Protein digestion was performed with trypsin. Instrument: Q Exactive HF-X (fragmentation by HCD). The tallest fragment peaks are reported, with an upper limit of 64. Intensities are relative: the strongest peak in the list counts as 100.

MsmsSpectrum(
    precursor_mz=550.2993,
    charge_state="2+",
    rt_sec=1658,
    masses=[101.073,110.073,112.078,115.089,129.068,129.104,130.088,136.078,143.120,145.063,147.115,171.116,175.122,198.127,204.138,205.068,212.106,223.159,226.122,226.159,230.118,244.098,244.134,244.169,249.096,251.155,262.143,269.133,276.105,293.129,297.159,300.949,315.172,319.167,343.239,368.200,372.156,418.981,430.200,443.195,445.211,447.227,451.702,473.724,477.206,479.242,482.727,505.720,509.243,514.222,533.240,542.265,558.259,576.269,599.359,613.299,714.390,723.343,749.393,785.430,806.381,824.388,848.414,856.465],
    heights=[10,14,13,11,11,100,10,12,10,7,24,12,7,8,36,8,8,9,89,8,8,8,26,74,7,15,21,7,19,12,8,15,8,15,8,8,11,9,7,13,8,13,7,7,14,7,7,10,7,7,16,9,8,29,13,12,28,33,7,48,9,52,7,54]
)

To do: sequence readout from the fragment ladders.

Precursor at m/z 550.2993 and 2+, hence neutral mass 1098.584 Da.

The y series goes from the C-terminus, and its starting value is water plus a proton (19.018):
y1 147.115: +128.097 = K
y2 244.169: +97.054 = P
y3 343.239: +99.070 = V
y5 599.359: +256.120 = a gap consistent with Q + Q
y6 714.390: +115.031 = D
y7 785.430: +71.040 = A
y8 856.465: +71.035 = A
From: last y ion; to: whole peptide (MH+); difference: 243.13 = possibly D + K, or R + S (order not shown)

b series, reading in from the N-terminus, initial value a proton (1.007):
b2 145.063: +144.056 = possibly G + S (order not shown)
b3 244.134: +99.071 = V
b4 315.172: +71.038 = A

These steps get as far as {144.056}VAAD{256.120}VPK, leaving the gaps open.

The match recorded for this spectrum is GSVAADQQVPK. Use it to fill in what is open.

The gap of 144.056 is GS, calculated 144.053.
The gap of 256.120 is QQ, calculated 256.117.
Its calculated mass is 1098.567 Da, and the precursor gives 1098.584.

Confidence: very strong, 99%
Interpreted peaks:
  147.115 y1
  244.169 y2
  343.239 y3
  599.359 y5
  714.390 y6
  785.430 y7
  856.465 y8
  145.063 b2
  244.134 b3
  315.172 b4
  129.104 y1-H2O
  130.088 y1-NH3
  226.159 y2-H2O
  226.122 b3-H2O
  297.159 b4-H2O
  368.200 b5-H2O
  372.156 internal DQQ
  443.195 internal ADQQ
  101.073 immonium Q